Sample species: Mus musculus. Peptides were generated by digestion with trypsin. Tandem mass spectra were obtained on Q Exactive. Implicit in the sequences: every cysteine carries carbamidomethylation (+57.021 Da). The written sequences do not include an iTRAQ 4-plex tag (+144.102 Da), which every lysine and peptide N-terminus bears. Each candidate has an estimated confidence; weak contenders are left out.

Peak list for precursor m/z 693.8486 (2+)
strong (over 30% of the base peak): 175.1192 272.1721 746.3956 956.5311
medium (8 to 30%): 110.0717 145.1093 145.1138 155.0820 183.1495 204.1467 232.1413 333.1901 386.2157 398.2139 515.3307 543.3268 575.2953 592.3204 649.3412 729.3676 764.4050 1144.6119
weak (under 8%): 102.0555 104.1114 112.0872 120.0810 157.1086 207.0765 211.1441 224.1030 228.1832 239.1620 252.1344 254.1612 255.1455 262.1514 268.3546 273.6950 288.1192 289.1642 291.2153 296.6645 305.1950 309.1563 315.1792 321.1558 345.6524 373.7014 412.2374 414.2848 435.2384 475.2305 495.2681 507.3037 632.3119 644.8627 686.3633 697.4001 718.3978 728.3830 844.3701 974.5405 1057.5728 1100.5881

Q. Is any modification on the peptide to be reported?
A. Yes. To report: phosphorylation on S10.

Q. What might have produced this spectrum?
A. STPLPGPPGS[+79.9663]PR, near certain, 99%

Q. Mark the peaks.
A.
- 175.1192: y1+
- 272.1721: y2+
- 345.6524: y6++
- 844.3701: y8+
- 232.1413: b1+
- 333.1901: b2+
- 543.3268: b4+
- 697.4001: b6+
- 157.1086: y1-H2O+
- 254.1612: y2-H2O+
- 255.1455: y2-NH3+
- 398.2139: y4-H3PO4+
- 495.2681: y5-H3PO4+
- 592.3204: y6-H3PO4+
- 296.6645: y6-H3PO4++
- 649.3412: y7-H3PO4+
- 746.3956: y8-H3PO4+
- 373.7014: y8-H3PO4++
- 956.5311: y10-H3PO4+
- 1057.5728: y11-H3PO4+
- 315.1792: b2-H2O+
- 204.1467: a1+
- 305.1950: a2+
- 515.3307: a4+
- 644.8627: p-H3PO4++
- 155.0820: internal PG
- 183.1495: internal PL-CO
- 211.1441: internal PL
- 252.1344: internal PGP
- 309.1563: internal GPPG
- 112.0872: imm R-NH3
- 145.1093: tag ion